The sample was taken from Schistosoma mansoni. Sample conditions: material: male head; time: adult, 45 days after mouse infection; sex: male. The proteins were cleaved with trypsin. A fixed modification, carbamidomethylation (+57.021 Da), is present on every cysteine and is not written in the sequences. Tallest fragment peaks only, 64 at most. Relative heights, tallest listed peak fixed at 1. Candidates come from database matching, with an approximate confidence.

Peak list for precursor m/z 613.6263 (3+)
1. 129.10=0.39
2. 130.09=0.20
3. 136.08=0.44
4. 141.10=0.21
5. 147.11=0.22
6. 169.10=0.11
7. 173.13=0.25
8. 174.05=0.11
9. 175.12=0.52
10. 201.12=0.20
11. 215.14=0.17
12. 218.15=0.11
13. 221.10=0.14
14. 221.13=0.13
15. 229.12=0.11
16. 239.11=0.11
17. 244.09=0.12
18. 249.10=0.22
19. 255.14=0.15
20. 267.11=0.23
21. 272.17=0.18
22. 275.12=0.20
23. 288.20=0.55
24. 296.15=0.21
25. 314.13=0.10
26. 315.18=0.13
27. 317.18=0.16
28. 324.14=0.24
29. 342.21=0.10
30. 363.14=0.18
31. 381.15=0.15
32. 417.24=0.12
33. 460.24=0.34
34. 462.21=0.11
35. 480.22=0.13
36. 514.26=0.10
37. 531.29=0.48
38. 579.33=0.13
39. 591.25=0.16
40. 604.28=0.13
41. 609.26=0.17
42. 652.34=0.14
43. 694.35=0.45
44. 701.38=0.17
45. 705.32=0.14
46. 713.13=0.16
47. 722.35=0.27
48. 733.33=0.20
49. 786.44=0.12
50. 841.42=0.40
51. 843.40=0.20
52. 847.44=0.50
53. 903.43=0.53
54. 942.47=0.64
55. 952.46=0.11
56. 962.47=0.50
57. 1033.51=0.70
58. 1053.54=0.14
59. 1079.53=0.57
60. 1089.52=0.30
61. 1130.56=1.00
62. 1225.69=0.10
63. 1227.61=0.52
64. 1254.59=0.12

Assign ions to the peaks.
129.10 -> y1-H2O+, 130.09 -> y1-NH3+, 136.08 -> immonium Y, 147.11 -> y1+, 239.11 -> a2+, 249.10 -> b2-H2O+, 267.11 -> b2+, 314.13 -> PTD internal, 363.14 -> b3-H2O+, 381.15 -> b3+, 460.24 -> y4+, 462.21 -> b4-H2O+, 480.22 -> b4+, 591.25 -> b5-H2O+, 609.26 -> b5+, 694.35 -> a6+, 705.32 -> b6-NH3+, 722.35 -> b6+, 843.40 -> y7-CH4SO+, 1053.54 -> y9-CH4SO+, 1079.53 -> b9+

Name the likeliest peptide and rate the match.
EHNVELPIM[+15.9949]YHPTDK 99%

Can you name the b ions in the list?
b2, b3, b4, b5, b6 and b9.

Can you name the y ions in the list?
y1 and y4.